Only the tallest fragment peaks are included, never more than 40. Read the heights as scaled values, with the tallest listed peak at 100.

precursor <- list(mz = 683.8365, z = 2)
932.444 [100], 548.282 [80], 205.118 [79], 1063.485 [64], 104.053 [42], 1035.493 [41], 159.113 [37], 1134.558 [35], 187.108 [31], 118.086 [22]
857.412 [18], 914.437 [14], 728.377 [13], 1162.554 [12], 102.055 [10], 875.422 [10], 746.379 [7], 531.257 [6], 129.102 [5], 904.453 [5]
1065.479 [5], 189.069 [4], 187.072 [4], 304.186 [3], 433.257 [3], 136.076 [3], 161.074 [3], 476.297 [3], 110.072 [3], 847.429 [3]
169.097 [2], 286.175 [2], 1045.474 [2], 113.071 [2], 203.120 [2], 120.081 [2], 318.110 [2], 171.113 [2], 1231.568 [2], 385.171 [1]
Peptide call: RLYDPTEGMVSV
Reliability: almost certain, 99%
Not ruled out: none
Modified residues: none; Molecular formula: C59H95N15O20S; Theoretical neutral mass: 1365.6599 Da; Measured neutral mass: 1365.658 Da; Residues the ladder does not order: R1-Y3, P5-T6
Marked peaks: y1 at 118.086; y2 at 205.118; y3 at 304.186; b3 at 433.257; b4 at 548.282; b6 at 746.379; b7 at 875.422; b8 at 932.444; b9 at 1063.485; b10 at 1162.554; y2-H2O at 187.108; y3-H2O at 286.175; b4-NH3 at 531.257; b6-H2O at 728.377; b7-H2O at 857.412; b8-H2O at 914.437; b9-H2O at 1045.474; b11-H2O at 1231.568; a7 at 847.429; a8 at 904.453; a9 at 1035.493; a10 at 1134.558; GM-CO internal at 161.074; EG internal at 187.072; GM internal at 189.069; EGM internal at 318.110; PTEG internal at 385.171; imm. E at 102.055; imm. M at 104.053; imm. Y at 136.076

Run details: The origin of the sample is Homo sapiens. Proteolytic digestion was not part of the sample preparation. Data were collected on Q Exactive.